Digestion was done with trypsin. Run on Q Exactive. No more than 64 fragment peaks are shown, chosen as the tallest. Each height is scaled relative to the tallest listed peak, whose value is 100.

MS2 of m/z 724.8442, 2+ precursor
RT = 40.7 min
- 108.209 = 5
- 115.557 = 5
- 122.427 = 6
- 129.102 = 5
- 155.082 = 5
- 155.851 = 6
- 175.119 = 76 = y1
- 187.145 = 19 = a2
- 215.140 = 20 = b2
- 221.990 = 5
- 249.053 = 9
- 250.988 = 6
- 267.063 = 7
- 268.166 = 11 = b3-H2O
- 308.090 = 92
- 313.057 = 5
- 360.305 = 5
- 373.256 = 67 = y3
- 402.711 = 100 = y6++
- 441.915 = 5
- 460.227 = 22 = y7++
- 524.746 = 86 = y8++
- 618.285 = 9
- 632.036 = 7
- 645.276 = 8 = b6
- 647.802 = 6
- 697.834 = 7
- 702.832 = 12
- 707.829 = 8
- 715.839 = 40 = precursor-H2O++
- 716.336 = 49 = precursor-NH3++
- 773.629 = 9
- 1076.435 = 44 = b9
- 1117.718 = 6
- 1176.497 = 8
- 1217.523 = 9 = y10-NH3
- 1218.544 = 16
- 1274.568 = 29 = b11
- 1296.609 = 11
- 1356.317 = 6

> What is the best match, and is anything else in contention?
LTADEDC[Carbamidomethyl]RDVVR
Confidence: near certain

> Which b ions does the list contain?
b2, b6, b9 and b11.

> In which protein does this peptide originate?
Chitin-binding type-2 domain-containing protein (8038184, B7QA57, Ixodes scapularis), residues 46 to 57.